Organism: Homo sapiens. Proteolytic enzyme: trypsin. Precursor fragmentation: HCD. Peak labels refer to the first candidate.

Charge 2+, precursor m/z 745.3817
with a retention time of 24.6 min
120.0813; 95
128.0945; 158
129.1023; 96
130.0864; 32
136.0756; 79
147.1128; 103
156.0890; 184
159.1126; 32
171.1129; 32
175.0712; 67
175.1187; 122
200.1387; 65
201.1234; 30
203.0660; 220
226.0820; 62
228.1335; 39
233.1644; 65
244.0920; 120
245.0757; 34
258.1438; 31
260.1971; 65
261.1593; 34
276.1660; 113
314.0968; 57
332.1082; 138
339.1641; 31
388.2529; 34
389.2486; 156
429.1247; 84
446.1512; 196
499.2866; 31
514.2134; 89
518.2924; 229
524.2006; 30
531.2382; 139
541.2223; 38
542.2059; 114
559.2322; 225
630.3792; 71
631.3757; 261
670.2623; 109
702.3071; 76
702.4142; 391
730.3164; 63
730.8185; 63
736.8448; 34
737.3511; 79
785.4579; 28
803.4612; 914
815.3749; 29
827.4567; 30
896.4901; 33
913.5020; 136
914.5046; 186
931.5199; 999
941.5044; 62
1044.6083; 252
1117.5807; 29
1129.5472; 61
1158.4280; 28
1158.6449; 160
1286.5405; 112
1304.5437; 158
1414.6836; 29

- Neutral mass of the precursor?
  1488.749 Da = 2 × (m/z − 1.00728).

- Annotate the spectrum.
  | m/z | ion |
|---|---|
| 931.52 | y8 |
| 803.46 | y7 |
| 702.41 | y6 |
| 631.38 | y5 |
| 1044.61 | y9 |
| 518.29 | y4 |
| 559.23 | b5 |
| 203.07 | b2 |
| 446.15 | b4 |
| 1158.64 | y10 |
| 389.25 | y3 |
| 531.24 | a5 |
| 332.11 | b3 |
| 913.50 | y8-H2O |
| 175.12 | y1 |
| 244.09 | Q(deam)N internal |
| 542.21 | b5-NH3 |
| 276.17 | y2 |
| 670.26 | b6-NH3 |
| 429.12 | b4-NH3 |
| 175.07 | a2 |
| 200.14 | NL-CO internal |
| 314.10 | b3-H2O |
| 228.13 | NL internal |
| 541.22 | b5-H2O |
| 245.08 | DQ(deam) internal |
| 785.46 | y7-H2O |

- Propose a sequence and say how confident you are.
  SDQ(deam)NLQTALELTR
Estimated confidence: secure, 99%
Lower-ranked matches: none in contention

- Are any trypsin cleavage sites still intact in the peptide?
  None.

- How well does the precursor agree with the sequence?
  Using the theoretical m/z of 745.3783, one obtains an error of +4.6 ppm.